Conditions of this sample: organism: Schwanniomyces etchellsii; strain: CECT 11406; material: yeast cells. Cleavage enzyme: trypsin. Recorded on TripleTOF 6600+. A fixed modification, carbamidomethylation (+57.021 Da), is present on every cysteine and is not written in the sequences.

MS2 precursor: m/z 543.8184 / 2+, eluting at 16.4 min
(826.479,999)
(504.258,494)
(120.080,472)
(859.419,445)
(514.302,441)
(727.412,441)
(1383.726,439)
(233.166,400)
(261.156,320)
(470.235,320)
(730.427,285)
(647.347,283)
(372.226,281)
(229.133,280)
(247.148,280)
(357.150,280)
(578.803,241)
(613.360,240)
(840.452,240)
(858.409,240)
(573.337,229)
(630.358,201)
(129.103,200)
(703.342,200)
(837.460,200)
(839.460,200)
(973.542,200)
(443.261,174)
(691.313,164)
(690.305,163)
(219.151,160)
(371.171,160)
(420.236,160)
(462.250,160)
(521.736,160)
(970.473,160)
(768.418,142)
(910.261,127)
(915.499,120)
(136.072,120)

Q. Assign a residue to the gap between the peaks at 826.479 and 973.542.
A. The gap amounts to 147.063; the matching residue is phenylalanine (F) at residue mass 147.068.

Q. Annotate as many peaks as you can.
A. 372.23 is y3, 443.26 is y4, 514.30 is y5, 613.36 is y6, 727.41 is y7, 826.48 is y8, 973.54 is y9, 261.16 is b2, 573.34 is b5, 129.10 is y1-H2O, 233.17 is a2, 120.08 is immonium F

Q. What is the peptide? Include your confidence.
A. IFVNVAAPQK - 99%